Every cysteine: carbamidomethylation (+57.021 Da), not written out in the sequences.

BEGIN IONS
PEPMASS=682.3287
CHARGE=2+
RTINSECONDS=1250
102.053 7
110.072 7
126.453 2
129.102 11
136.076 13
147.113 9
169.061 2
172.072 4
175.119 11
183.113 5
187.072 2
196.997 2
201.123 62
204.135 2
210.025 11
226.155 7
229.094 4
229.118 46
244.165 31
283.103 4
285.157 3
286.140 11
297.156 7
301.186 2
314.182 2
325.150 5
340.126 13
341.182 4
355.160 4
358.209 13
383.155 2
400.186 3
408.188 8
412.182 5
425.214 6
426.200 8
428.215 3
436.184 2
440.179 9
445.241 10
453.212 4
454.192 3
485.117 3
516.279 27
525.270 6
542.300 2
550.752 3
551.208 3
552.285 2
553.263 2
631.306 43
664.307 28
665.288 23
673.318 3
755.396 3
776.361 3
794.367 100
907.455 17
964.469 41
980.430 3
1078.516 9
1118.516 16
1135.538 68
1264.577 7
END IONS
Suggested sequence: VEGNGLYDASNPK
Confidence: 99%
Modifications: none
Elemental formula: C58H90N16O22
Precursor error: +0.9 ppm
Share of listed intensity explained: 75%
Backbone bonds with an ion: 12 of 12
From protein: Calcineurin-like phosphoesterase domain-containing protein (SMACR_01344, A0A8S8ZXE6)
Species: Sordaria macrospora
Measured neutral mass: 1362.643 Da
Stretches of unproven order: none
Fragment annotation: y7 at 794.367, y11 at 1135.538, a2 at 201.123, b2 at 229.118, y6 at 631.306, y9 at 964.469, y2 at 244.165, y5 at 516.279, y8 at 907.455, y11-NH3 at 1118.516, Y immonium at 136.076, y3 at 358.209, y1-H2O at 129.102, b3 at 286.140, y4 at 445.241, b5-NH3 at 440.179, y1 at 147.113, y10 at 1078.516, y2-H2O at 226.155, y12 at 1264.577, y3-NH3 at 341.182, int. GNG at 229.094, int. GN at 172.072, prec-H2O^2 at 673.318, int. NGL at 285.157, y7-H2O at 776.361, y4-NH3 at 428.215, b4 at 400.186, int. EG at 187.072, b4-NH3 at 383.155, int. EG-H2O at 169.061, b6-NH3 at 553.263

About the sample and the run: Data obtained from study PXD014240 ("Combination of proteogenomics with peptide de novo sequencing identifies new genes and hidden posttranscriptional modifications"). Source organism: Sordaria macrospora. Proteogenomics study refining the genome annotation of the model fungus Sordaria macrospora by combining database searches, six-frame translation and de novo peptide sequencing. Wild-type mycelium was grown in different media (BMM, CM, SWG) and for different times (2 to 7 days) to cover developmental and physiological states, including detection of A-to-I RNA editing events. Recorded for this sample: strain: R19027 (wild type); genotype: wild type; genome: PRJNA391581; material: mycelium; time: 7 days; medium: BMM liquid medium; method: trypsin digestion, pH 8. Digestion of the proteins employed trypsin.